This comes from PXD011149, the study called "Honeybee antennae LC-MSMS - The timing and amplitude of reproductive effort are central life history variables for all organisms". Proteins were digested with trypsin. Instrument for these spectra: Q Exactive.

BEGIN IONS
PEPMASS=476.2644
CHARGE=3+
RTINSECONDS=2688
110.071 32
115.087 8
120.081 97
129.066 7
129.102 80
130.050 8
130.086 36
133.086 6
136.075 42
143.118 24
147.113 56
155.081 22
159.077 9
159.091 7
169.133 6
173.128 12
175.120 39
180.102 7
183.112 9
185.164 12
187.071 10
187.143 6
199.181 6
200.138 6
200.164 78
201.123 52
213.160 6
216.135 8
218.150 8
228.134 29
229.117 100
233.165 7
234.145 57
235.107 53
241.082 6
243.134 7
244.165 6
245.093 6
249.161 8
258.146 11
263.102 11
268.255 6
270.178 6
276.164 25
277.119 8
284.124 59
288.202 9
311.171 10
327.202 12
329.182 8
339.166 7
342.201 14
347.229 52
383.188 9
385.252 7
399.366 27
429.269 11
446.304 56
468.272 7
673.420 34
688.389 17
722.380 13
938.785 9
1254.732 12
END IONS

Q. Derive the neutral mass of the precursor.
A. Evaluating 3 × (m/z − 1.00728) gives 1425.771 Da.

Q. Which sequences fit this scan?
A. VEIPGEEGGIVLSK (prob. 99%)

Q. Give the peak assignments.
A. 129.10: y1-H2O+, 130.09: y1-NH3+, 147.11: y1+, 201.12: a2+, 216.14: y2-H2O+, 228.13: int(GGI), 229.12: b2+, 234.15: y2+, 284.12: int(PGE), 327.20: int(GGIV), 342.20: b3+, 347.23: y3+, 429.27: y4-NH3+, 446.30: y4+, 673.42: y7+

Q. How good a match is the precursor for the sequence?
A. Error -0.1 ppm vs. calculated m/z 476.2644.

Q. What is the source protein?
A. Fasciclin-3 isoform X1 (LOC724243, A0A7M7MS10), residues 68 to 81.

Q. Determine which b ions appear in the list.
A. b2 and b3.